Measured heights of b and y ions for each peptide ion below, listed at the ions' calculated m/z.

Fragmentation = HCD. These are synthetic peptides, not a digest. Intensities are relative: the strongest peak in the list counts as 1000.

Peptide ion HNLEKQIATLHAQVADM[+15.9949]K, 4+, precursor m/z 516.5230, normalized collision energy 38
147.1128   316 [y1]
252.1091   1000 [b2]
294.1482   791 [y2]
311.6690   36 [b5++]
365.1932   460 [b3]
375.6983   241 [b6++]
409.1751   94 [y3]
429.2386   36 [b11+++]
432.2403   83 [b7++]
452.9176   45 [b12+++]
458.2213   134 [y8++]
480.2122   183 [y4]
494.2358   753 [b4]
495.6038   133 [b13+++]
514.7633   38 [y9++]
518.2827   24 [b9++]
552.3057   86 [b15+++]
565.2872   29 [y10++]
574.8248   35 [b10++]
579.2807   191 [y5]
600.8057   85 [y11++]
622.3307   555 [b5]
643.3542   153 [b11++]
678.8727   84 [b12++]
742.9020   87 [b13++]
750.3893   47 [b6]
778.3763   224 [y7]
792.4363   81 [b14++]
863.4734   32 [b7]
915.4353   120 [y8]
1035.5582   29 [b9]

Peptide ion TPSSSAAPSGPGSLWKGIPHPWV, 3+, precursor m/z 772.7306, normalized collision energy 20
199.1077   211 [b2]
373.1718   70 [b4]
401.2183   516 [y3]
460.2038   76 [b5]
531.2409   115 [b6]
602.2780   240 [b7]
635.3300   164 [y5]
699.3308   93 [b8]
805.4355   137 [y7]
841.4308   127 [b18++]
857.9568   1000 [y16++]
893.4754   347 [y17++]
928.9940   323 [y18++]
958.4867   503 [b20++]
972.5099   386 [y19++]
1007.0131   107 [b21++]
1016.0260   146 [y20++]
1059.5420   247 [y21++]

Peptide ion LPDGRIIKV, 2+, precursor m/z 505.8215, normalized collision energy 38
118.0863   131 [y1]
211.1441   83 [b2]
246.1812   357 [y2]
270.1505   69 [b5++]
326.1711   15 [b3]
326.6925   81 [b6++]
343.2396   141 [y6++]
359.2653   25 [y3]
400.7531   23 [y7++]
449.2794   621 [y8++]
472.3493   12 [y4]
539.2936   408 [b5]
628.4504   14 [y5]
652.3777   669 [b6]
685.4719   811 [y6]
765.4617   96 [b7]
800.4988   1000 [y7]
893.5567   58 [b8]
897.5516   823 [y8]

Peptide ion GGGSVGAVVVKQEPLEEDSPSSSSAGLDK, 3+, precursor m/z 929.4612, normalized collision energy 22
147.1128   93 [y1]
259.1037   158 [b4]
262.1397   100 [y2]
358.1721   209 [b5]
415.1936   83 [b6]
432.2453   125 [y4]
474.7353   275 [y10++]
486.2307   170 [b7]
503.2824   72 [y5]
518.2513   132 [y11++]
585.2991   310 [b8]
633.3461   139 [b14++]
677.3464   109 [y7]
684.3675   234 [b9]
689.8881   104 [b15++]
704.8074   61 [y14++]
754.4094   144 [b16++]
764.3785   110 [y8]
783.4359   200 [b10]
809.8758   556 [y16++]
818.9307   131 [b17++]
851.4105   96 [y9]
874.3970   71 [y17++]
876.4442   286 [b18++]
919.9601   315 [b19++]
948.4633   1000 [y10]
1002.4738   259 [y19++]
1035.4952   371 [y11]
1052.0081   186 [y20++]
1101.5422   311 [y21++]
1142.5507   113 [b24++]
1150.5222   278 [y12]
1151.0764   281 [y22++]
1168.6321   323 [b13]
1206.5798   166 [b26++]
1215.1057   400 [y24++]
1264.6399   117 [y25++]
1279.5648   207 [y13]
1408.6074   102 [y14]

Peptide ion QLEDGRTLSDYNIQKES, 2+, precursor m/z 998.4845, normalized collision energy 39
106.0499   41 [y1]
235.0925   23 [y2]
242.1499   292 [b2]
363.1874   521 [y3]
371.1925   69 [b3]
491.2460   46 [y4]
558.2700   84 [b10++]
699.3420   101 [b6]
800.3897   78 [b7]
913.4738   54 [b8]
1000.5058   71 [b9]
1115.5327   1000 [b10]
1278.5961   134 [b11]
1392.6390   418 [b12]
1505.7230   64 [b13]
1633.7816   38 [b14]

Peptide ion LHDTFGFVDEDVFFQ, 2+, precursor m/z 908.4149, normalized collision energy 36
147.0764   1000 [y1]
251.1503   294 [b2]
294.1448   577 [y2]
366.1772   205 [b3]
409.6952   22 [b7++]
441.2133   27 [y3]
467.2249   130 [b4]
516.7429   18 [b9++]
614.2933   149 [b5]
638.7776   8 [b11++]
671.3148   192 [b6]
688.3119   10 [b12++]
818.3832   404 [b7]
917.4516   245 [b8]
1032.4785   107 [b9]
1161.5211   41 [b10]
1276.5481   289 [b11]
1349.6049   8 [y11]
1375.6165   92 [b12]
1522.6849   23 [b13]

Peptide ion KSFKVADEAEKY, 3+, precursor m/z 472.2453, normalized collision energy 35
182.0812   1000 [y1]
216.1343   69 [b2]
255.6316   26 [y4++]
295.6867   44 [b5++]
310.1761   961 [y2]
331.2052   37 [b6++]
363.2027   316 [b3]
388.7187   71 [b7++]
439.2187   224 [y3]
453.2400   39 [b8++]
488.7585   64 [b9++]
491.2976   344 [b4]
510.2558   357 [y4]
526.7666   265 [y9++]
553.2798   55 [b10++]
590.3661   114 [b5]
600.3008   77 [y10++]
617.3273   33 [b11++]
639.2985   302 [y5]
643.8168   367 [y11++]
661.4032   121 [b6]
754.3254   326 [y6]
776.4301   80 [b7]
825.3625   575 [y7]
905.4727   78 [b8]
924.4309   428 [y8]
976.5098   124 [b9]
1052.5259   86 [y9]
1105.5524   136 [b10]

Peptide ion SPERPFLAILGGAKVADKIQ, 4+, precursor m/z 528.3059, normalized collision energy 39
147.0764   1000 [y1]
185.0921   117 [b2]
235.6215   35 [b4++]
260.1605   324 [y2]
284.1479   44 [b5++]
357.6821   88 [b6++]
388.2554   171 [y3]
401.2451   114 [y7++]
436.7636   42 [y8++]
449.7427   153 [b8++]
465.2744   49 [y9++]
470.2358   247 [b4]
493.7851   520 [y10++]
503.2824   150 [y4]
506.2847   41 [b9++]
550.3271   455 [y11++]
574.3195   371 [y5]
606.8691   108 [y12++]
642.3877   84 [y13++]
673.3879   282 [y6]
698.9297   33 [y14++]
714.3569   573 [b6]
801.4828   100 [y7]
827.4410   355 [b7]
872.5200   37 [y8]
898.4781   708 [b8]
986.5629   171 [y10]
1011.5622   203 [b9]
1099.6470   60 [y11]

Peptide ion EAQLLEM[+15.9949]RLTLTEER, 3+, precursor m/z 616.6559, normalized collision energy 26
175.1190   32 [y1]
201.0870   35 [b2]
304.1616   47 [y2]
324.1716   7 [y5++]
329.1456   92 [b3]
433.2041   37 [y3]
442.2296   40 [b4]
509.2880   59 [y8++]
534.2518   96 [y4]
555.3137   11 [b5]
582.8057   225 [y9++]
647.3270   1000 [y10++]
647.3359   1000 [y5]
703.8690   998 [y11++]
748.3835   117 [y6]
760.4111   655 [y12++]
824.4404   242 [y13++]
859.9589   33 [y14++]

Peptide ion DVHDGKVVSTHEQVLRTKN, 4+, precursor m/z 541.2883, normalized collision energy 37
133.0608   1000 [y1]
215.1026   91 [b2]
261.1557   101 [y2]
352.1616   396 [b3]
376.1903   119 [b7++]
467.1885   195 [b4]
478.2320   96 [b13+++]
518.3045   211 [y4]
524.2100   144 [b5]
562.8122   478 [y9++]
588.2938   117 [b11++]
613.3360   288 [y10++]
631.3886   314 [y5]
650.0168   272 [y17+++]
652.3049   245 [b6]
656.8521   517 [y11++]
706.3862   426 [y12++]
730.4570   255 [y6]
755.9205   249 [y13++]
858.5156   286 [y7]
987.5582   300 [y8]

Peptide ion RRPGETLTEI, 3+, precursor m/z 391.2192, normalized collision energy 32
132.1019   1000 [y1]
298.6668   476 [b5++]
349.1906   997 [b6++]
405.7327   592 [b7++]
456.2565   604 [b8++]
520.7778   596 [b9++]

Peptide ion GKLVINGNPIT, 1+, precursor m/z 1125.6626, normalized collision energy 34
186.1237   521 [b2]
299.2078   561 [b3]
330.2024   624 [y3]
398.2762   1000 [b4]
511.3603   600 [b5]
625.4032   196 [b6]
682.4246   226 [b7]
796.4676   557 [b8]
893.5203   114 [b9]